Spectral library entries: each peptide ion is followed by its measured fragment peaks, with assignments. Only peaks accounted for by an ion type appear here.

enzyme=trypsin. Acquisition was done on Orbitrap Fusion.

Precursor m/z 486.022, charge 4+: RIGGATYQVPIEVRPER
171.112 1 internal IG
175.118 5 y(1)
183.148 3 internal PI-CO
211.144 1 internal PI
269.658 1 b(6)-H2O^2
292.128 4 internal YQ
328.695 7 y(5)^2
332.525 7 y(8)^3
340.186 2 internal PIE
351.190 4 b(7)-H2O^2
360.196 2 b(7)^2
384.234 2 b(4)
393.216 3 y(6)^2
401.214 2 y(3)
415.218 2 b(8)-H2O^2
427.277 3 a(5)
449.758 4 y(7)^2
455.272 9 b(5)
489.772 4 y(8)-NH3^2
498.285 100 y(8)^2
528.325 5 a(6)
538.309 14 b(6)-H2O
547.819 30 y(9)^2
556.319 28 b(6)
602.843 3 y(10)-H2O^2
603.335 14 y(10)-NH3^2
611.848 23 y(10)^2
639.357 1 y(5)-NH3
656.383 1 y(5)
691.387 4 a(7)
693.379 6 y(11)^2
701.373 1 b(7)-H2O
719.382 10 b(7)
768.399 4 y(6)-NH3
819.445 4 a(8)
829.430 2 b(8)-H2O
847.439 20 b(8)
881.480 2 y(7)-NH3
918.511 2 a(9)
946.506 2 b(9)
978.534 2 y(8)-NH3
995.561 3 y(8)
Confidence: 99%